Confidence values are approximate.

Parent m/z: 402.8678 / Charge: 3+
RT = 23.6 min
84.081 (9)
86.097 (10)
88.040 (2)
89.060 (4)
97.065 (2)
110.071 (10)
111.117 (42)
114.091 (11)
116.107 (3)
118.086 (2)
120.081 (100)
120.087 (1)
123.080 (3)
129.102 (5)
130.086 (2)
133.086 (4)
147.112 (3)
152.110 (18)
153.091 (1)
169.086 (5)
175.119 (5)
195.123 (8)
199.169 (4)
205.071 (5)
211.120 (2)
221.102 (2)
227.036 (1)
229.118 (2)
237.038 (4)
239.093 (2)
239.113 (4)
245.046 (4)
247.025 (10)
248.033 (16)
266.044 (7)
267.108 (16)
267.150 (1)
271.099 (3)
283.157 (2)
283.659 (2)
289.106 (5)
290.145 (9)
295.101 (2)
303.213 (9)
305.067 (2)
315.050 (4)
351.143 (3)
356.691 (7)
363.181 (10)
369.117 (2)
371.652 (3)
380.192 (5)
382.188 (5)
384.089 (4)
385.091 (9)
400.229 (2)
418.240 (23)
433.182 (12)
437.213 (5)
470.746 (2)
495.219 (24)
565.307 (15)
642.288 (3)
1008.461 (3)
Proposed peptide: [Formyl]-THLDFFDRK
Chance of being right: 85%
Modified residues: formylation on the N-terminus; Molecular formula: C55H79N15O16; Monoisotopic mass: 1205.5829 Da; Explained intensity: 54%; Bond coverage: 7 of 8; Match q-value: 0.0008; Protein: Xaa-pro dipeptidyl-peptidase (CCNA_02237, A0A0H3CBJ5); Taxon: Caulobacter vibrioides; Stretches of unproven order: T1-H2
Labelled peaks:
  84.08 imm. K-NH3
  86.10 imm. L/I
  88.04 imm. D
  110.07 imm. H
  120.08 imm. F
  129.10 y(1)-H2O
  130.09 y(1)-NH3
  147.11 y(1)
  152.11 y(2)(2+)
  229.12 internal-LD
  239.11 a(2)
  267.11 b(2)
  283.16 y(4)(2+)
  303.21 y(2)
  356.69 y(5)(2+)
  380.19 b(3)
  400.23 y(3)-H2O
  418.24 y(3)
  470.75 y(7)(2+)
  495.22 b(4)
  565.31 y(4)
  642.29 b(5)

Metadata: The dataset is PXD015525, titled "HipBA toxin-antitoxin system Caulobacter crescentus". The biological source of the sample is Caulobacter vibrioides NA1000. Recorded for this sample: strain: NA1000; material: cells; genotype: wild type; time: exponential phase; medium: PYE; extract: SCX fraction, IMAC phosphopeptide enrichment. Protease for the digest: trypsin. Instrument: Q Exactive (fragmentation by HCD).